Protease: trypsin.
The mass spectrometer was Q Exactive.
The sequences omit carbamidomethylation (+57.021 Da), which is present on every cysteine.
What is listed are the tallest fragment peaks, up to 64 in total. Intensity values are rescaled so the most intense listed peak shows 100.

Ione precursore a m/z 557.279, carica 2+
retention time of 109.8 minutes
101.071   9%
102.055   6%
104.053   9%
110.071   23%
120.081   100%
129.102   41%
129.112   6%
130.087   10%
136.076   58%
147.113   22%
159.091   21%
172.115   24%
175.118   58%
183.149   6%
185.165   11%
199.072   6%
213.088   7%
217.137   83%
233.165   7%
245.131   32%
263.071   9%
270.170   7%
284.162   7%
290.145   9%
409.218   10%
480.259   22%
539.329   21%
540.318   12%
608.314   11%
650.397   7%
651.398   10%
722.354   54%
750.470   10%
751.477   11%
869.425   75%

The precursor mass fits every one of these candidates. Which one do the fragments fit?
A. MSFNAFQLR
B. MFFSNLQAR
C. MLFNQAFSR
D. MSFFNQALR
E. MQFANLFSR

C: MLFNQAFSR.

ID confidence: 0.99
Labelled peaks: 101.071 is Q immonium; 104.053 is M immonium; 120.081 is F immonium; 129.112 is R immonium; 175.118 is y1; 217.137 is a2; 245.131 is b2; 409.218 is y3; 480.259 is y4; 608.314 is y5; 722.354 is y6; 869.425 is y7